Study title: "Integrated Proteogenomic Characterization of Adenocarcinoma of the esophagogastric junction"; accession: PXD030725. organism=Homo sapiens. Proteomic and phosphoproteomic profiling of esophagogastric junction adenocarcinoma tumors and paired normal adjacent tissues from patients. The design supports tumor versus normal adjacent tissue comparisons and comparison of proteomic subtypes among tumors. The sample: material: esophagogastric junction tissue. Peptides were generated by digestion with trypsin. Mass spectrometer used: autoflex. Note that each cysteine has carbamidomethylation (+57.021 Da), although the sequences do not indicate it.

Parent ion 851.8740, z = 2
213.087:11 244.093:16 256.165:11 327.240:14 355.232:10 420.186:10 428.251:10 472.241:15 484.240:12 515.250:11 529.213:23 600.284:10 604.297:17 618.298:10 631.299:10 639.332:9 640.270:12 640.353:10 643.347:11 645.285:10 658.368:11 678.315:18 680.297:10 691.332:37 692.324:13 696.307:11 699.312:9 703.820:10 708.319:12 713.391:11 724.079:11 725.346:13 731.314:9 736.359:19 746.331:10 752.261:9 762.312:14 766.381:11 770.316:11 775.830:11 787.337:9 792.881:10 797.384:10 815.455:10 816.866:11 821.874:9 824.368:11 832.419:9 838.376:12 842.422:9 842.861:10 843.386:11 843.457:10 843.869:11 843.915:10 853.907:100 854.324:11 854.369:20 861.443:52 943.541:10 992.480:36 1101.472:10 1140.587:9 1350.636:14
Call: GPDTLCFDKDEFMK, probability 0.60
Neutral mass: 1701.733 Da
Peaks accounted for: 484.240 = b5, 708.319 = y11-H2O²⁺, 770.316 = b13-NH3²⁺, 797.384 = y6, 842.861 = prec-H2O²⁺